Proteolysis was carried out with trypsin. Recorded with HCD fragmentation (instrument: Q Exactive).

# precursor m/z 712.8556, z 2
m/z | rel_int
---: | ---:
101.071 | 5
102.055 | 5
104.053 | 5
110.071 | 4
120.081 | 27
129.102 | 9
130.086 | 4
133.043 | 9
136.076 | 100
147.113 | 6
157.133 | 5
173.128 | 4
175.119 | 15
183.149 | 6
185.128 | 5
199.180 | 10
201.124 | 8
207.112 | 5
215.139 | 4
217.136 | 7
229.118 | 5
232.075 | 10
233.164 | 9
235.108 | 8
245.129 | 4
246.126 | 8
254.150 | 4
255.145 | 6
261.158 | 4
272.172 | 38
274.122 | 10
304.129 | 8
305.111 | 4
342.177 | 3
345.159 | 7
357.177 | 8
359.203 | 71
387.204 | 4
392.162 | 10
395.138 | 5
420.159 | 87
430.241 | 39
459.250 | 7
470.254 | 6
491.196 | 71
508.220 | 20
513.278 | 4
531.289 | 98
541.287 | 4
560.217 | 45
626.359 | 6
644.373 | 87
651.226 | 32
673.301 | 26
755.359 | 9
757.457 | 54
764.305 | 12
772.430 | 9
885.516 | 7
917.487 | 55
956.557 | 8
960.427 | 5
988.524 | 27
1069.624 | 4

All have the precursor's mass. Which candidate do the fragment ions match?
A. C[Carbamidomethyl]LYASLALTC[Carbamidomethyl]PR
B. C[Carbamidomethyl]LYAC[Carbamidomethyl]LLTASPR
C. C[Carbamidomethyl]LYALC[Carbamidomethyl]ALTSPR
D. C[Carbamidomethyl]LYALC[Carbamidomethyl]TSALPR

B, i.e. C[Carbamidomethyl]LYAC[Carbamidomethyl]LLTASPR. b and y ions matched to peaks: 7 for A, 12 for B, 9 for C and 8 for D.

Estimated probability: 0.99
Labelled peaks:
mz,ion
133.043,a1
136.076,imm. Y
175.119,y1
207.112,internal YA-28
215.139,internal LT
232.075,internal AC[Carbamidomethyl]
235.108,internal YA
246.126,a2
255.145,y2-17
272.172,y2
274.122,b2
342.177,y3-17
345.159,internal AC[Carbamidomethyl]L
357.177,internal TASP
359.203,y3
387.204,internal C[Carbamidomethyl]LL
395.138,internal YAC[Carbamidomethyl]
430.241,y4
459.250,y8^2
508.220,b4
513.278,y5-18
531.289,y5
626.359,y6-18
644.373,y6
757.457,y7
917.487,y8
988.524,y9